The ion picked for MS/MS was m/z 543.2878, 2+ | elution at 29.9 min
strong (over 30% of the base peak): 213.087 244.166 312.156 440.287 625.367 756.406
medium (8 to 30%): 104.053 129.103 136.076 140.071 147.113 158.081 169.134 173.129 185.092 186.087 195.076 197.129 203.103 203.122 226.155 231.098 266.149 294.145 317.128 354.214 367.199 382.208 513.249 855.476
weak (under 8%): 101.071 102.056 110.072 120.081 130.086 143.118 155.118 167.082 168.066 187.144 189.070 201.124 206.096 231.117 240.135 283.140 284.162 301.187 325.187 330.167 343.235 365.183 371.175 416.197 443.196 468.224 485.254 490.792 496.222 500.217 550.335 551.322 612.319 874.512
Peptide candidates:
  ETVMGQPVPK	99%
Mods: none
Bonds covered: 7 of 9
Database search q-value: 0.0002
Residues the ladder does not order: E1-T2, G5-Q6
Fragment annotation: 101.071 = imm Q; 102.056 = a1; 104.053 = imm M; 129.103 = y1-H2O; 130.086 = y1-NH3; 147.113 = y1; 169.134 = int. PV-CO; 173.129 = int. TV-CO; 186.087 = int. GQ; 189.070 = int. MG; 197.129 = int. PV; 201.124 = int. TV; 203.103 = a2; 203.122 = int. VM-CO; 213.087 = b2-H2O; 226.155 = y2-H2O; 231.098 = b2; 231.117 = int. VM; 244.166 = y2; 283.140 = int. GQP; 312.156 = b3-H2O; 317.128 = int. MGQ; 325.187 = int. QPV; 330.167 = b3; 343.235 = y3; 382.208 = int. GQPV; 416.197 = int. VMGQ; 440.287 = y4; 443.196 = b4-H2O; 500.217 = b5-H2O; 551.322 = y5-NH3; 625.367 = y6; 756.406 = y7; 855.476 = y8

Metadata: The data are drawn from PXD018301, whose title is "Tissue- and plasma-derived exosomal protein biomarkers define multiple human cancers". Species listed for the study: Homo sapiens and Mus musculus. Experimental condition: strain: AsPC-1 (pancreatic cancer cell line); material: exosomes from cell culture supernatant; extract: sequential ultracentrifugation, tryptic digest. The peptides result from digestion with trypsin. How were the ions fragmented? By HCD.